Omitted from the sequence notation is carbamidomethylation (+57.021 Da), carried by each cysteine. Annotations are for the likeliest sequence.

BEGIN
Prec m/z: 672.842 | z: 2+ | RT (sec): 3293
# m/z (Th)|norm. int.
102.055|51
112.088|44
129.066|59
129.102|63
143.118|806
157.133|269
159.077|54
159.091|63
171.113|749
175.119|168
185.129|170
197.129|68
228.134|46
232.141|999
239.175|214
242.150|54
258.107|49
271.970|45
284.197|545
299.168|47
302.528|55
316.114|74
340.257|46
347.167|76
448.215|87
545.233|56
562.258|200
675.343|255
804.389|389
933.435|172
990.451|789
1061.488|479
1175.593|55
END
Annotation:
  175.119 y1
  232.141 y2
  347.167 y3
  448.215 y4
  562.258 y5
  675.343 y6
  804.389 y7
  933.435 y8
  990.451 y9
  1061.488 y10
  171.113 b2
  284.197 b3
  545.233 y5-NH3
  143.118 a2
  129.066 internal AG
  157.133 internal LA-CO
  185.129 internal LA
  228.134 internal LN
  242.150 internal LAG
  258.107 internal AGE
  316.114 internal GEE
  102.055 imm(E)
  112.088 imm(R-NH3)
Likeliest peptide: GLLAGEELNTDGR
Confidence in the match: very strong
Modified residues: none; Formula: C55H93N17O22; Theoretical neutral mass: 1343.6681 Da; Explained intensity: 90%; Bond coverage: 11 of 12; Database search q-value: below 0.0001

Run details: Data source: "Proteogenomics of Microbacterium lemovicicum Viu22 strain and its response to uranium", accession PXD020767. Organism of origin: Microbacterium sp. LEw-1055. For digestion, trypsin was used. Instrument | Q Exactive HF.